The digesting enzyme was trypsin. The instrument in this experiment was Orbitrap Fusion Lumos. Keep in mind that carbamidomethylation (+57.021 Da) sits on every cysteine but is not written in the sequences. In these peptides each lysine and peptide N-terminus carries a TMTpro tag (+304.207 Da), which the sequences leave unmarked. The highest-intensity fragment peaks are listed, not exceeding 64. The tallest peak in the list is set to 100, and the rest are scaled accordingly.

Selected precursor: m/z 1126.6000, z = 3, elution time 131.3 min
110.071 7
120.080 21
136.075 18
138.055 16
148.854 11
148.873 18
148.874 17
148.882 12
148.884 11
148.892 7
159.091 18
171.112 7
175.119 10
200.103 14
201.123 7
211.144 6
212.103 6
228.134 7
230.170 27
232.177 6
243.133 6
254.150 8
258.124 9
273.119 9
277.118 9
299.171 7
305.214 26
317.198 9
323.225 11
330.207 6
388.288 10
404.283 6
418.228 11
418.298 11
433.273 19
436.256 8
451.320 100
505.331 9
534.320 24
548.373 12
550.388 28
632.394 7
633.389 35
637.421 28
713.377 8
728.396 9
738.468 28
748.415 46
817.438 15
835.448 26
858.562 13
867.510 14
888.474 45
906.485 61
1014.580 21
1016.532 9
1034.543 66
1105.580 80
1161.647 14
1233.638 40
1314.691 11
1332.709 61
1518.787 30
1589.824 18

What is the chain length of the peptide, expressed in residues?
Residues: 25.

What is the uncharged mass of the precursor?
In daltons, 3376.778, from (m/z − 1.00728) × 3.

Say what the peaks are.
[(120.080, "Imm-F"), (159.091, "Imm-W"), (171.112, "internal GL"), (200.103, "internal AQ"), (201.123, "internal TV"), (228.134, "internal QV"), (243.133, "internal LE"), (258.124, "internal WA"), (273.119, "internal SQG"), (277.118, "internal EF"), (299.171, "internal AQV"), (305.214, "tag ion"), (433.273, "b1"), (451.320, "y1"), (534.320, "b2"), (550.388, "y2"), (633.389, "b3"), (637.421, "y3"), (738.468, "y4"), (748.415, "b4"), (817.438, "b5-H2O"), (835.448, "b5"), (867.510, "y5"), (888.474, "b6-H2O"), (906.485, "b6"), (1014.580, "y6"), (1016.532, "b7-H2O"), (1034.543, "b7"), (1105.580, "b8"), (1161.647, "y7"), (1233.638, "b9"), (1314.691, "b10-H2O"), (1332.709, "b10"), (1518.787, "b11"), (1589.824, "b12")]

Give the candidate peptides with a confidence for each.
QTVDSAQAQVWALSQGLEFFETSVK
ID confidence: 0.99

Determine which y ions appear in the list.
y1, y2, y3, y4, y5, y6 and y7.